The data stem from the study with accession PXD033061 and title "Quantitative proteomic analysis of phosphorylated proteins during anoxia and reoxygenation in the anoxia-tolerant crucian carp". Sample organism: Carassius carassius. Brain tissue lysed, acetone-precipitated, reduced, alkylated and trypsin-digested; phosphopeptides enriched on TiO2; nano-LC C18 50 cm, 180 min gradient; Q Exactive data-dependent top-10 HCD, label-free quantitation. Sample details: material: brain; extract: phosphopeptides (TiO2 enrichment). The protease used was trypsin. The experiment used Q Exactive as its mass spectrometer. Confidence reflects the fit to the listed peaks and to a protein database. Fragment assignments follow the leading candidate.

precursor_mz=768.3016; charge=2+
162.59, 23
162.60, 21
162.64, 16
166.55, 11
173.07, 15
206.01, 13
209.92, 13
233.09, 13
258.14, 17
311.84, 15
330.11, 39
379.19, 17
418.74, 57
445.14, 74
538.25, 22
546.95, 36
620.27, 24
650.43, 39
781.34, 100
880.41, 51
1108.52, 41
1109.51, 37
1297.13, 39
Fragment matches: 258.14 y2-H2O, 330.11 b3-H3PO4, 445.14 b4-H3PO4, 538.25 y4, 781.34 y6, 880.41 y7, 1108.52 y9
Top candidate: S(+79.97)MEDLVNEFDEK [0.90]
PTMs: phosphorylation on S1
Elemental formula: C61H95N14O28PS
Share of listed intensity explained: 47%
Cleavages seen: 4 of 11
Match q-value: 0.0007
Measured neutral mass: 1534.589 Da
Stretches of unproven order: S1-E3, D4-L5, N7-E8, F9-K12